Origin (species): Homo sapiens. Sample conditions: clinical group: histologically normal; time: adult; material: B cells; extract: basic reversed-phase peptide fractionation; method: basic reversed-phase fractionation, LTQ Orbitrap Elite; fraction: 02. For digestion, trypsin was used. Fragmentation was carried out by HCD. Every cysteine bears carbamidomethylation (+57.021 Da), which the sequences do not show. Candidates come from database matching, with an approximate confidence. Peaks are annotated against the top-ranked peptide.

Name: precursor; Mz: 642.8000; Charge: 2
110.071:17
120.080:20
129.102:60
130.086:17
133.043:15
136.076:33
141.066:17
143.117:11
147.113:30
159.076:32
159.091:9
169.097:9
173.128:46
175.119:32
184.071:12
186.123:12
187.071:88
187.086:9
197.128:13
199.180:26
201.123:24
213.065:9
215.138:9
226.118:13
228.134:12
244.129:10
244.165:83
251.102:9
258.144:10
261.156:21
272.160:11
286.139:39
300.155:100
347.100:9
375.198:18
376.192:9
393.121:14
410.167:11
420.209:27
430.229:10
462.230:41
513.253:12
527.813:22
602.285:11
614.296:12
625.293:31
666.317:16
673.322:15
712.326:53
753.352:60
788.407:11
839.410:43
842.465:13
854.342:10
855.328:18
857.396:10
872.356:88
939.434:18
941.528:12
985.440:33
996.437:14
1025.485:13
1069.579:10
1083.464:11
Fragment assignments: 129.102 -> y1-H2O | 130.086 -> y1-NH3 | 133.043 -> immonium C(cam) | 136.076 -> immonium Y | 147.113 -> y1 | 159.076 -> a2 | 187.071 -> b2 | 244.129 -> y2-NH3 | 251.102 -> SY internal | 261.156 -> y2 | 272.160 -> a3 | 300.155 -> b3 | 375.198 -> y3 | 462.230 -> y4 | 625.293 -> y5 | 712.326 -> y6 | 854.342 -> y7-H2O | 855.328 -> y7-NH3 | 872.356 -> y7 | 985.440 -> y8
Assignment: GELLCSYSNNK
Certainty: secure
Modified residues: only the fixed ones; Theoretical neutral mass: 1283.5816 Da; Precursor error: +3.0 ppm; Intensity explained: 47%; Taxon: Homo sapiens; Neutral mass: 1283.585 Da; Order not shown by the fragments: G1-E2